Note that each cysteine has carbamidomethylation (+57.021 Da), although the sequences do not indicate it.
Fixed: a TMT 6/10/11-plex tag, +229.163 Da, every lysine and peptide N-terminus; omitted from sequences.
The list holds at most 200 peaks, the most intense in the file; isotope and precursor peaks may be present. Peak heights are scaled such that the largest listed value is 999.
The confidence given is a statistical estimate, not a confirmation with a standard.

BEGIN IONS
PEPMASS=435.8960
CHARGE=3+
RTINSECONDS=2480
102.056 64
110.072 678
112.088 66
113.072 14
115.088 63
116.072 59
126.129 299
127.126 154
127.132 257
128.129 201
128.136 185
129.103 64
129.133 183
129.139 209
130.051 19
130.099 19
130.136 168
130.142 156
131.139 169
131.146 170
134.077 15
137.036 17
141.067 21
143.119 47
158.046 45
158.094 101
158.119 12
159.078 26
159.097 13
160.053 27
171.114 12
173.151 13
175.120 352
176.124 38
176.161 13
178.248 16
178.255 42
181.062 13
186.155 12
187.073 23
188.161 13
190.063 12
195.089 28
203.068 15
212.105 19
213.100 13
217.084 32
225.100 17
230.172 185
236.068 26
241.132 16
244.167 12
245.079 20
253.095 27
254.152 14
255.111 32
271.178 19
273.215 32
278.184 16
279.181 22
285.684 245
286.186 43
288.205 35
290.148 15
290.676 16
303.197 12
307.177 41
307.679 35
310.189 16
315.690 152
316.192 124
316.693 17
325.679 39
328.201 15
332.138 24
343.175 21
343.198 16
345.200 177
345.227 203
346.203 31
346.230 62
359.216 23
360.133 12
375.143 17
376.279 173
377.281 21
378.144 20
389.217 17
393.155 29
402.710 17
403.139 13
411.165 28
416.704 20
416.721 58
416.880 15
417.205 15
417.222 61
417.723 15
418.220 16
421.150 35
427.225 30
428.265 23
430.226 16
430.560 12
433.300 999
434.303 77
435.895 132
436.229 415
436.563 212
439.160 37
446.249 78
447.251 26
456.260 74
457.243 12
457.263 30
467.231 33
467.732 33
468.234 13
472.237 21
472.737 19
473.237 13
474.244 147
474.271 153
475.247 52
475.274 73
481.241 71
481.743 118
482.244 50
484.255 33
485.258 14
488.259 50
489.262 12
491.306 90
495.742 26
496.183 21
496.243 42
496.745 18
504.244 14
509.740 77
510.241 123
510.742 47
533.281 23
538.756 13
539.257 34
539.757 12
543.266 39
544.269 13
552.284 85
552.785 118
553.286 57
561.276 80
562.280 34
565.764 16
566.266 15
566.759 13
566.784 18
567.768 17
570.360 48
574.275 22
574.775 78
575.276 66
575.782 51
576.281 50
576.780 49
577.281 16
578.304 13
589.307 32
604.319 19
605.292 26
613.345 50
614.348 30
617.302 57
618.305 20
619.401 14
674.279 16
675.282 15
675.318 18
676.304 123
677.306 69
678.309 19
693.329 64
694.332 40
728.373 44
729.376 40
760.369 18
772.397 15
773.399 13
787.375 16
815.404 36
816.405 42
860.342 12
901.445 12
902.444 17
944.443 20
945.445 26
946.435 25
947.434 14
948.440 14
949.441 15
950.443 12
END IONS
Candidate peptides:
- DESDREGIR - near certain
Modified residues: only the fixed ones | Molecular formula: C49[13C]4H89N16[15N]O21 | Error: +10.6 ppm | Bonds covered: 8 of 8 | From protein: DNA topoisomerase (ATP-hydrolyzing) (Dhaf_2677, B8FW91) | Residues: 293-301 | Species: Desulfitobacterium hafniense
Peak assignments:
m/z 102.056: imm E
m/z 112.088: imm R-NH3
m/z 126.129: tag reporter
m/z 127.126: tag reporter
m/z 127.132: tag reporter
m/z 128.129: tag reporter
m/z 128.136: tag reporter
m/z 129.133: tag reporter
m/z 129.139: tag reporter
m/z 130.136: tag reporter
m/z 130.142: tag reporter
m/z 131.139: tag reporter
m/z 131.146: tag reporter
m/z 158.094: y1-NH3
m/z 159.097: y1-NH3+i
m/z 175.120: y1
m/z 176.124: y1+i
m/z 230.172: intact tag
m/z 271.178: y2-NH3
m/z 288.205: y2
m/z 307.177: y5-NH3(2+)
m/z 315.690: y5(2+)
m/z 316.192: y5(2+)+i
m/z 316.693: y5(2+)+2i
m/z 328.201: y3-NH3
m/z 343.175: int. REG
m/z 345.200: b1
m/z 345.227: y3
m/z 346.203: b1+i
m/z 346.230: y3+i
m/z 416.704: b5(2+)
m/z 416.721: y7(2+)
m/z 417.205: b5(2+)+i
m/z 417.222: y7(2+)+i
m/z 417.723: y7(2+)+2i
m/z 435.895: parent(3+)
m/z 446.249: a2
m/z 447.251: a2+i
m/z 456.260: y4-H2O
m/z 457.243: y4-NH3
m/z 457.263: y4-H2O+i
m/z 472.237: y8-H2O(2+)
m/z 472.737: y8-H2O(2+)+i
m/z 473.237: y8-H2O(2+)+2i
m/z 474.244: b2
m/z 474.271: y4
m/z 475.247: b2+i
m/z 475.274: y4+i
m/z 481.241: y8(2+)
m/z 509.740: b7(2+)
m/z 533.281: a3
m/z 543.266: b3-H2O
m/z 544.269: b3-H2O+i
m/z 561.276: b3
m/z 562.280: b3+i
m/z 613.345: y5-NH3
m/z 614.348: y5-NH3+i
m/z 676.304: b4
m/z 677.306: b4+i
m/z 678.309: b4+2i
m/z 728.373: y6-NH3
m/z 729.376: y6-NH3+i
m/z 815.404: y7-NH3
m/z 944.443: y8-NH3

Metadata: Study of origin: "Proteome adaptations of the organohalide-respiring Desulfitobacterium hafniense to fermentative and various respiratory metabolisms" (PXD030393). The biological material was derived from Desulfitobacterium hafniense DCB-2. Desulfitobacterium hafniense strain DCB-2 was grown in six conditions (pyruvate fermentation and five respiratory combinations of electron donors: pyruvate, lactate, H2; and acceptors: fumarate, the organohalide 3-chloro-4-hydroxyphenylacetate) to identify proteins linked to each energy metabolism. Triplicate cultures (18 samples) were split over two TMT10plex sets with a pooled bridge channel, each set fractionated into 12 OFF-Gel fractions. The peptides result from digestion with trypsin. Setup: Orbitrap Fusion Lumos, HCD.